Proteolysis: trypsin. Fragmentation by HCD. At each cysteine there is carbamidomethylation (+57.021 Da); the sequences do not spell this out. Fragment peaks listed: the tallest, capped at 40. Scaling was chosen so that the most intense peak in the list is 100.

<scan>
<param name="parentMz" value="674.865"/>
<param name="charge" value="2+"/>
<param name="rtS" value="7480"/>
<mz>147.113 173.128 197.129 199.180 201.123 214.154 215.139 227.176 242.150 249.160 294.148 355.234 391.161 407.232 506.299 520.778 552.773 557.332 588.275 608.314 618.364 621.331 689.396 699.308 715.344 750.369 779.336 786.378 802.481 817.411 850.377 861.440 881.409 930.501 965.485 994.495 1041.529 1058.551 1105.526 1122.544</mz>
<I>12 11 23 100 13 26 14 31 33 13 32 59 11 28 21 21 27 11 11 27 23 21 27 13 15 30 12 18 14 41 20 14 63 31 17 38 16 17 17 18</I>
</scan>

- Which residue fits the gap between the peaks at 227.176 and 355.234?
  Observed difference: 128.058. Matching residue: glutamine (Q). Residue mass: 128.059.

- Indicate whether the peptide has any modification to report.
  Yes, specifically oxidation on M10.

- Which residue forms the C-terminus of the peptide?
  The residue is lysine (K).

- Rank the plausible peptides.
  1. LIQIMEDVLM(ox)K 0.99

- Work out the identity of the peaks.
  147.11 y(1) | 199.18 a(2) | 214.15 internal-IQ-CO | 227.18 b(2) | 242.15 internal-IQ | 294.15 y(2) | 355.23 b(3) | 407.23 y(3) | 506.30 y(4) | 552.77 y(9)-H2O²⁺ | 557.33 y(5)-CH4SO | 621.33 y(5) | 750.37 y(6) | 817.41 y(7)-CH4SO | 881.41 y(7) | 930.50 y(8)-CH4SO | 994.50 y(8) | 1058.55 y(9)-CH4SO | 1105.53 y(9)-NH3 | 1122.54 y(9)

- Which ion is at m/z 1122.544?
  The peak at m/z 1122.544 comes from y(9), that is, the last 9 residues (QIMEDVLMK), charge 1+.